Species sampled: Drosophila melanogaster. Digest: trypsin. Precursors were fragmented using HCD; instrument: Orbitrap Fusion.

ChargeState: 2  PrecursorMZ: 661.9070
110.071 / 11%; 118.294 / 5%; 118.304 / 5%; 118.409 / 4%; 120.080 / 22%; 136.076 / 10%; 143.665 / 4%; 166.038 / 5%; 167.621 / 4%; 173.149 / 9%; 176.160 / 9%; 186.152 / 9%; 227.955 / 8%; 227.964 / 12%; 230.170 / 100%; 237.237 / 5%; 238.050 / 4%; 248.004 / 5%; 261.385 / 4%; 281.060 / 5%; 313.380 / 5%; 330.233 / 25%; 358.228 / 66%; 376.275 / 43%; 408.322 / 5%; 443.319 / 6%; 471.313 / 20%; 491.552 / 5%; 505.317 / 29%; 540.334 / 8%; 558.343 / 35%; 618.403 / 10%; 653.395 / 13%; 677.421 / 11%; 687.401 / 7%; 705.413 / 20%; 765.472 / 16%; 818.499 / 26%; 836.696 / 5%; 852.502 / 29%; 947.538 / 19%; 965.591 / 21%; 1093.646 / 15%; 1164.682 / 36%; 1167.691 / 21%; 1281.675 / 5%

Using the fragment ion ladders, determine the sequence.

The precursor ion (m/z 661.9070, charge 2+) has a neutral mass of 1321.799 Da.

y ions in order from the C-terminus, measured from water plus a proton (19.018):
y1 376.275: +357.257 = K(+229.16)
y2 505.317: +129.042 = E
y3 618.403: +113.086 = L/I
y4 765.472: +147.069 = F
y5 852.502: +87.030 = S
y6 965.591: +113.089 = L/I
End of the y ladder to MH+: 357.22 = Q with the terminal +229.16

b series, read from the N-terminus, starting from a proton (1.007):
b1 358.228: +357.221 = Q with the terminal +229.16
b2 471.313: +113.085 = L/I
b3 558.343: +87.030 = S
b4 705.413: +147.070 = F
b5 818.499: +113.086 = L/I
b6 947.538: +129.039 = E
Subtract the last b ion from the whole peptide (MH+, less water): 357.26 = K(+229.16)

The spectrum matches [+229.1629]-QLSFLEK[+229.1629], whose calculated mass is 1321.801 Da. The mass differences alone cannot distinguish L from I.

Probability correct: 0.99
Assignments:
* 120.080 = imm F
* 230.170 = tag ion
* 330.233 = a1
* 358.228 = b1
* 376.275 = y1
* 443.319 = a2
* 471.313 = b2
* 505.317 = y2
* 540.334 = b3-H2O
* 558.343 = b3
* 618.403 = y3
* 653.395 = precursor-NH3^2
* 677.421 = a4
* 687.401 = b4-H2O
* 705.413 = b4
* 765.472 = y4
* 818.499 = b5
* 852.502 = y5
* 947.538 = b6
* 965.591 = y6